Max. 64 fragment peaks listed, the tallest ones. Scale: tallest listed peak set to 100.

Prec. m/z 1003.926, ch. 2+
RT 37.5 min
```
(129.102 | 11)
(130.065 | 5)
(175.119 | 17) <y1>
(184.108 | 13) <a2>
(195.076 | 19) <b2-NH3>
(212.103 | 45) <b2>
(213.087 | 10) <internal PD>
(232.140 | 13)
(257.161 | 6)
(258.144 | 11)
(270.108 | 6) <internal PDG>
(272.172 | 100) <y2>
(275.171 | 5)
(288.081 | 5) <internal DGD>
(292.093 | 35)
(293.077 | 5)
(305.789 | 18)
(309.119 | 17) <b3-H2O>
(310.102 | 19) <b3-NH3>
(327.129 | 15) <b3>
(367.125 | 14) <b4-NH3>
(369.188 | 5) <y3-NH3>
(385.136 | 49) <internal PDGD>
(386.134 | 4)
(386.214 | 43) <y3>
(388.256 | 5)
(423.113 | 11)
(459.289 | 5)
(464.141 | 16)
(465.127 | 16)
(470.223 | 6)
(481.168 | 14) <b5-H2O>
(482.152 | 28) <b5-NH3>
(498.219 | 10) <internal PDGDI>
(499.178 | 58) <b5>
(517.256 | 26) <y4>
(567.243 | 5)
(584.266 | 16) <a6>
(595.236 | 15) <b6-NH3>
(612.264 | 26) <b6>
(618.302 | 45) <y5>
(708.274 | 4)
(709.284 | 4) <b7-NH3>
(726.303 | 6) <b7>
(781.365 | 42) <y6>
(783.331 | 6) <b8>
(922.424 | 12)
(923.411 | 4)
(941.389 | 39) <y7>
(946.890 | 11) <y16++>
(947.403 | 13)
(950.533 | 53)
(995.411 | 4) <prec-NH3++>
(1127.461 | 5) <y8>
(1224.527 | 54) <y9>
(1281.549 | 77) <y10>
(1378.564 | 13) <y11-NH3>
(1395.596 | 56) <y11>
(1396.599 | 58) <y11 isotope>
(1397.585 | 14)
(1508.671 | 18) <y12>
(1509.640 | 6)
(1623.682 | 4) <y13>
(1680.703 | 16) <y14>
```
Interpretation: NPDGDINGPWC(cam)YTMNPR, probability 99%
Molecular formula: C85H123N25O28S2
Cleavages seen: 16 of 16
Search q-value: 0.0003
Source protein: Apolipoprotein(a) (LPA, P08519)
Protein's organism: Homo sapiens
Neutral mass: 2005.837 Da
Stretches of unproven order: none

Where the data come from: Species sampled: Homo sapiens. Sample conditions: material: HDL from plasma; clinical group: healthy control (potential kidney donor). Digestion: trypsin. MS used: Q Exactive.